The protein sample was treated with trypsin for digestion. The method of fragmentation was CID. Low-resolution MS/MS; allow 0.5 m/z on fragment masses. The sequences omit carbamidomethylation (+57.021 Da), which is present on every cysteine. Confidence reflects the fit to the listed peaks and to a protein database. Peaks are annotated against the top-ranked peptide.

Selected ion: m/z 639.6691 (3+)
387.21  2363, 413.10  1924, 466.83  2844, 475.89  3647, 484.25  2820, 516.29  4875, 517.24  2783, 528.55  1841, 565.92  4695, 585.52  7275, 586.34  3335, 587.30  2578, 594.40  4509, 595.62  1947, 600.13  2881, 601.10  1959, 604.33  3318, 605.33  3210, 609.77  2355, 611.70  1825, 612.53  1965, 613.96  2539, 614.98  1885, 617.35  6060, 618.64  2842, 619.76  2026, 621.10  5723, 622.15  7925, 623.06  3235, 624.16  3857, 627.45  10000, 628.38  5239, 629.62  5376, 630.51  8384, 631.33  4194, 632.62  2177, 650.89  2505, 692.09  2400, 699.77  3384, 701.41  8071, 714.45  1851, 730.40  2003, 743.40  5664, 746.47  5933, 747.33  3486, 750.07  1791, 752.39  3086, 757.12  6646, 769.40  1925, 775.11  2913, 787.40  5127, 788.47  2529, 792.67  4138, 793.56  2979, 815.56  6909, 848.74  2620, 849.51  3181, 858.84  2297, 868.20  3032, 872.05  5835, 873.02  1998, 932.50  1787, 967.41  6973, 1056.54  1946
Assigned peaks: y3 387.21, y4 516.29, y5 617.35, y6 730.40, y7 787.40, y8++ 475.89, b9 967.41, b9++ 484.25, b10++ 565.92, b11++ 594.40, b12++ 650.89, b13++ 701.41, b15++ 815.56, b16++ 872.05, y7-H2O or a7 769.40, y7 isotope 788.47
Shortlist:
- APELQEEAVYGLTEVLR, probability 0.90
Monoisotopic mass: 1915.9891 Da; Precursor error: -1.9 ppm; Share of listed intensity explained: 30%; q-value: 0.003; Precursor neutral mass: 1915.985 Da